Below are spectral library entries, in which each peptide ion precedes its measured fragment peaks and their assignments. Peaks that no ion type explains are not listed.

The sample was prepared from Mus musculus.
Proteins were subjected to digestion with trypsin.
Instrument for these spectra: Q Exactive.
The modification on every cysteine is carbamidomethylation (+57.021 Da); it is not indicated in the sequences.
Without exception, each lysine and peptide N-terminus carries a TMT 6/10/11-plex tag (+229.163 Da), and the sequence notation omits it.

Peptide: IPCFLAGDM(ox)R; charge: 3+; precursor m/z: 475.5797
• 112.087: 1 Imm-R-NH3
• 120.081: 100 Imm-F
• 133.043: 1 Imm-C(cam)
• 157.134: 3 LA-CO internal
• 158.093: 3 y1-NH3
• 175.119: 7 y1
• 185.128: 2 LA internal
• 230.096: 1 PC-CO internal
• 230.170: 16 tag ion
• 244.092: 2 AGD internal
• 258.093: 4 PC internal
• 258.156: 58 y2-CH4SO
• 283.122: 2 y5++
• 315.260: 12 a1
• 322.154: 22 y2
• 343.255: 61 b1
• 373.185: 2 y3-CH4SO
• 405.159: 3 PCF internal
• 430.204: 18 y4-CH4SO
• 437.182: 2 y3
• 440.311: 3 b2
• 494.203: 21 y4
• 501.242: 52 y5-CH4SO
• 565.240: 36 y5
• 572.343: 9 a3
• 600.337: 62 b3
• 614.325: 15 y6-CH4SO
• 678.324: 8 y6
• 719.412: 19 a4
• 747.407: 41 b4
• 761.394: 4 y7-CH4SO
• 825.389: 1 y7
• 860.494: 2 b5
Conf.: high

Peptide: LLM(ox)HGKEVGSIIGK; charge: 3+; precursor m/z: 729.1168
• 110.072: 14 Imm-H
• 230.170: 52 tag ion
• 315.260: 8 a1
• 343.254: 13 b1
• 376.276: 15 y1
• 428.347: 2 a2
• 433.298: 12 y2
• 456.340: 9 b2
• 539.378: 4 b3-CH4SO
• 546.380: 9 y3
• 603.382: 1 b3
• 642.384: 3 b7++
• 659.471: 3 y4
• 691.913: 3 b8++
• 707.785: 100 precursor-CH4SO+++
• 723.107: 3 precursor-H2O+++
• 723.457: 12 y10++
• 746.509: 1 y5
• 763.941: 1 b10++
• 791.992: 7 y11++
• 803.521: 8 y6
• 820.494: 3 b11++
• 902.588: 3 y7
• 1014.608: 7 y8-NH3
Conf.: high